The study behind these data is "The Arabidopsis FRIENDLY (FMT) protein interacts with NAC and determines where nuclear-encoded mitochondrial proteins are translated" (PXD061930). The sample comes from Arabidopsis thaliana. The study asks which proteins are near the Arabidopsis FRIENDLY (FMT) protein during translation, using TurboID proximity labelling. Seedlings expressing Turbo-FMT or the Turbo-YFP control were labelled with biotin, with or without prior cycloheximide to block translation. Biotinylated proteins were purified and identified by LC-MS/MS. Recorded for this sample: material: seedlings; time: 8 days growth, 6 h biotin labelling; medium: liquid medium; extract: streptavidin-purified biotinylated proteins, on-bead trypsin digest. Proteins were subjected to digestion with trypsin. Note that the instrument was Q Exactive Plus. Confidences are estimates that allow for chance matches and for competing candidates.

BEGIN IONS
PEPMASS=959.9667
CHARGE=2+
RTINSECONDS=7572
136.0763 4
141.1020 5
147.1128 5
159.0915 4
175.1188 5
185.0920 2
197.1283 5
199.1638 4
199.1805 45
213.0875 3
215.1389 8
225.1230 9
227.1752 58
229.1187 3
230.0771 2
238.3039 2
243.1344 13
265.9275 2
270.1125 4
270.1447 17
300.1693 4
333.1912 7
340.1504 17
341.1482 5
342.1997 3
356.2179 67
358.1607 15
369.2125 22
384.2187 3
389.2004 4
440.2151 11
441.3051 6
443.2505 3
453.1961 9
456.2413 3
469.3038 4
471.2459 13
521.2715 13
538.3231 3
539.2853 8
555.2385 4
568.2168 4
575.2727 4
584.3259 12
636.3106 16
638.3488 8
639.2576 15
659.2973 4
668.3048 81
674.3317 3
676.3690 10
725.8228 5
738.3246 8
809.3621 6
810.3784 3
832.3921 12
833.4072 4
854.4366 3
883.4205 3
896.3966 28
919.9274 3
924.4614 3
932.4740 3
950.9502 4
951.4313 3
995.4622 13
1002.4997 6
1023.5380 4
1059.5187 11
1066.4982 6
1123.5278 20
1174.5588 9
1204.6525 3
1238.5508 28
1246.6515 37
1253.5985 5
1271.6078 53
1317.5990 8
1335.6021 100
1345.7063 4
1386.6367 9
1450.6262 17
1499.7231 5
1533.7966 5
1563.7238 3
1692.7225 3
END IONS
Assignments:
y1 +R: 175.1188
y3 +M[+15.9949]M: 453.1961
y4 +D: 568.2168
y5 +A: 639.2576
y6 +V: 738.3246
y7 +A: 809.3621
y8 +S: 896.3966
y9 +V: 995.4622
y10 +A: 1066.4982
y11 +G: 1123.5278
y12 +N[+0.9840]: 1238.5508
y13 +P: 1335.6021
y13^2+: 668.3048
y14 +D: 1450.6262
y14^2+: 725.8228
y15 +I: 1563.7238
b2 +LL: 227.1752
b3 +E: 356.2179
b4 +I: 469.3038
b5 +D: 584.3259
b9: 924.4614
b10 +V: 1023.5380
y6-CH4SO: 674.3317
y8-CH4SO: 832.3921
y10-CH4SO: 1002.4997
y11-CH4SO: 1059.5187
y12-CH4SO: 1174.5588
y13-CH4SO: 1271.6078
y13-H2O: 1317.5990
y13-H2O^2+: 659.2973
y14-CH4SO: 1386.6367
y15-CH4SO: 1499.7231
a2: 199.1805
a4: 441.3051
precursor-H2O^2+: 950.9502
int(DP-CO): 185.0920
int(DP): 213.0875
int(LE-CO): 215.1389
int(LE-H2O): 225.1230
int(ID): 229.1187
int(LE): 243.1344
int(EID-H2O): 340.1504
int(PN[+0.9840]GA): 341.1482
int(EID): 358.1607
int(PN[+0.9840]GAV): 440.2151
int(LEID): 471.2459
Match: LLEIDPN[+0.9840]GAVSAVADM[+15.9949]MR
Estimated confidence: uncertain
Other possibilities: LLEIDPN[+0.9840]GAVSAVADMM[+15.9949]R (uncertain)
Too few site-determining ions to place the modification firmly.